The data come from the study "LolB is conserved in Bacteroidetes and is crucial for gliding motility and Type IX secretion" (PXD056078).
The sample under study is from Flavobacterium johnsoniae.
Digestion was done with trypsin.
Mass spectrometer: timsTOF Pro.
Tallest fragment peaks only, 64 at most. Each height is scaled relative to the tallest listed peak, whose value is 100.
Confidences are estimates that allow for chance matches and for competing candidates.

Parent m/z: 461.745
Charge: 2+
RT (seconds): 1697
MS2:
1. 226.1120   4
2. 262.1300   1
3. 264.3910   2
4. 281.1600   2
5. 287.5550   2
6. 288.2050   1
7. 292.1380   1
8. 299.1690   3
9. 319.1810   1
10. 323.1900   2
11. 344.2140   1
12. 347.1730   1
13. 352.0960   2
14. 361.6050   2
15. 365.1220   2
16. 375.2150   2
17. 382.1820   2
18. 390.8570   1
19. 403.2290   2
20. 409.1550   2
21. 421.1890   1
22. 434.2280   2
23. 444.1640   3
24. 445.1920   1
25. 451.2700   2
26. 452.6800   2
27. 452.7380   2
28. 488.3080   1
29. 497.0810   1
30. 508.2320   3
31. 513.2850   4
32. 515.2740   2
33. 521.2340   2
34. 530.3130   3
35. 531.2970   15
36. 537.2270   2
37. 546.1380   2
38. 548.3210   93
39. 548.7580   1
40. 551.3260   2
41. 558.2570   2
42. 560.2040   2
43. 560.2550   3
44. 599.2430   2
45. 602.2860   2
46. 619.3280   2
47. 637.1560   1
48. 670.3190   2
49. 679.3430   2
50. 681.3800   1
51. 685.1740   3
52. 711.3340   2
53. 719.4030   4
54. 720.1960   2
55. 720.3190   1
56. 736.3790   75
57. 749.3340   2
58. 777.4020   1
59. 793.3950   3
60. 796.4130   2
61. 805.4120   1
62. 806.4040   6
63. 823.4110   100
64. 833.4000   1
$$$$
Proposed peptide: VSGMPYIR - almost certain, 99%
Modifications: none
Formula: C41H67N11O11S
Monoisotopic mass: 921.4742 Da
Matched intensity: 73%
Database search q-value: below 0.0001
Neutral mass: 921.475 Da
Order not fixed by the main ion series: G3-M4, I7-R8
What each peak is:
m/z 288.2050: y2+
m/z 451.2700: y3+
m/z 452.7380: parent-H2O++
m/z 530.3130: y4-H2O+
m/z 531.2970: y4-NH3+
m/z 548.3210: y4+
m/z 736.3790: y6+
m/z 805.4120: y7-H2O+
m/z 823.4110: y7+